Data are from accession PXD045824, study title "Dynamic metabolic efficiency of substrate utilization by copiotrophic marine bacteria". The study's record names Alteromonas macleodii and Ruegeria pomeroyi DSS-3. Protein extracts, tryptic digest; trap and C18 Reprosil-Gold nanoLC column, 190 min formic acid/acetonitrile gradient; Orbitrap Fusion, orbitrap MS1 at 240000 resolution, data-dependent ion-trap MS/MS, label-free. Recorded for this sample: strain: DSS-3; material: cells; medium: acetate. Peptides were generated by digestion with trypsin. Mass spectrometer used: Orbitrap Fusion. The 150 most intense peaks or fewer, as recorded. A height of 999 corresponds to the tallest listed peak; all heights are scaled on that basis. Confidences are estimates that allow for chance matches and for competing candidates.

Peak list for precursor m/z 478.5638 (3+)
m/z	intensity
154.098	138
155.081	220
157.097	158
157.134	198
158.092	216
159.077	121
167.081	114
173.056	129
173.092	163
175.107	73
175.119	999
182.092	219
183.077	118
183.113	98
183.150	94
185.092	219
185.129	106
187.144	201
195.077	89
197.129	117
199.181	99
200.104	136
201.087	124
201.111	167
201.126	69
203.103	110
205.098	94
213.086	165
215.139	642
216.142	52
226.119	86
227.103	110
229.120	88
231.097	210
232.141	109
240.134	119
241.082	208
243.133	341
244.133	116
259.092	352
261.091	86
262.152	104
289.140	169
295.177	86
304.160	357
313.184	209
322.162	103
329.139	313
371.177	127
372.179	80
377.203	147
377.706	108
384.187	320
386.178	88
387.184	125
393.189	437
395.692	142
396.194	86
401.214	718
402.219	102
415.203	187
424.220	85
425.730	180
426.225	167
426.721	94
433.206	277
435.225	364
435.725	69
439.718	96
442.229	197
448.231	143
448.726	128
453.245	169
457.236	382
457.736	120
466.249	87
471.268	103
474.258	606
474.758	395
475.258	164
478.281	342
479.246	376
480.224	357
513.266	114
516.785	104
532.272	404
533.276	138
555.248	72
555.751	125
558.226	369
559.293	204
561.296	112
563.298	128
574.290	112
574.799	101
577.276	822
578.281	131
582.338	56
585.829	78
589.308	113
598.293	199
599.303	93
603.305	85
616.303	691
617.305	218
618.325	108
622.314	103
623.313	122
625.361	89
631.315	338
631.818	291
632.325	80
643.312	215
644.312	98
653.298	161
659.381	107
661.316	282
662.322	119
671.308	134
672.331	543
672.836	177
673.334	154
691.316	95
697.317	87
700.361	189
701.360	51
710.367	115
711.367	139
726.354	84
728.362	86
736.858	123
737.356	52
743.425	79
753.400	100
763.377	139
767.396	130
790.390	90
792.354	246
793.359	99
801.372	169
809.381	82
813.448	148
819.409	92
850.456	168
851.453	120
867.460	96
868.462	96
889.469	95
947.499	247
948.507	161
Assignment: GDNDRLFGGTPER
How sure: 99%
Competing matches: none found
Modifications: none
Elemental formula: C59H92N20O22
Mass error: +0.0 ppm
Bond coverage: 10 of 12
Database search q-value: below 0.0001
Organism: Ruegeria pomeroyi
Residues the ladder does not order: G1-D2, G9-T10
Assignments:
175.119 y1
304.160 y2
401.214 y3
201.111 y3(2+)
559.293 y5
616.303 y6
763.377 y7
516.785 y9(2+)
574.290 y10(2+)
631.315 y11(2+)
173.056 b2
558.226 b5
671.308 b6
158.092 y1-NH3
384.187 y3-NH3
598.293 y6-H2O
622.314 y11-H2O(2+)
653.298 b6-H2O
643.312 a6
386.178 NDR internal
402.219 y3 13C
617.305 y6 13C
631.818 y11(2+) 13C
632.325 y11(2+) 13C2
644.312 a6 13C
Another precursor seems to contribute: QALEEPVRYHNPSMSR [z=4] - b2 200.104, y2 262.152, b3 313.184, y3 393.189, b4 442.229, y4 480.224, y5 577.276, y6 691.316, b7 767.396